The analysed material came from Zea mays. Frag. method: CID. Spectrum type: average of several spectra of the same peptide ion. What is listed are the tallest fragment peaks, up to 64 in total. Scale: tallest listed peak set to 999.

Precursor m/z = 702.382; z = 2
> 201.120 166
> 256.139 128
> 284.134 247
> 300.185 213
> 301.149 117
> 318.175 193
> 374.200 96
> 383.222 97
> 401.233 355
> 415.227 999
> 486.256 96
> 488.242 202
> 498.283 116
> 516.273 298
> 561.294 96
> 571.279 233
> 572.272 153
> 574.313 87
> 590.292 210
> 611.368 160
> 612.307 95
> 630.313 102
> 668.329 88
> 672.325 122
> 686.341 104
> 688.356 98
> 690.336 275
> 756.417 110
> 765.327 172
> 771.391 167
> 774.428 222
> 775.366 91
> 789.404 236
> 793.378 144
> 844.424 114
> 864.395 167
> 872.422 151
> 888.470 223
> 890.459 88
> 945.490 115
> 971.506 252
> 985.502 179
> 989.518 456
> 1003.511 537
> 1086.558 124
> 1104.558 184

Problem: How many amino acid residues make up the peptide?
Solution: A total of 12 residues.

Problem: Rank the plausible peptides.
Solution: TVVTPLYNTPWL
Estimated confidence: secure

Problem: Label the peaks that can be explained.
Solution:
y2 318.175
y3 415.227
y4 516.273
y5 630.313
y6 793.378
y8 1003.511
y9 1104.558
b2 201.120
b3 300.185
b4 401.233
b5 498.283
b6 611.368
b7 774.428
b8 888.470
b9 989.518
b10 1086.558
y5-H2O 612.307
y6-H2O 775.366
y8-H2O 985.502
b4-H2O 383.222
b7-H2O 756.417
b9-H2O 971.506
internal-PW-CO 256.139
internal-PW 284.134
internal-PLY 374.200
internal-PLYN 488.242
internal-PLYNTP 686.341

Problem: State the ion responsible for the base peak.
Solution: The identity of the m/z 415.227 peak is y3: the last 3 residues (PWL), charge 1+.

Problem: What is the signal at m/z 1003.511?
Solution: The peak at m/z 1003.511 comes from y8, that is, the last 8 residues (PLYNTPWL), charge 1+.

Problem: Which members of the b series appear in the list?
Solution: b2, b3, b4, b5, b6, b7, b8, b9 and b10.

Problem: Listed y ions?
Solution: y2, y3, y4, y5, y6, y8 and y9.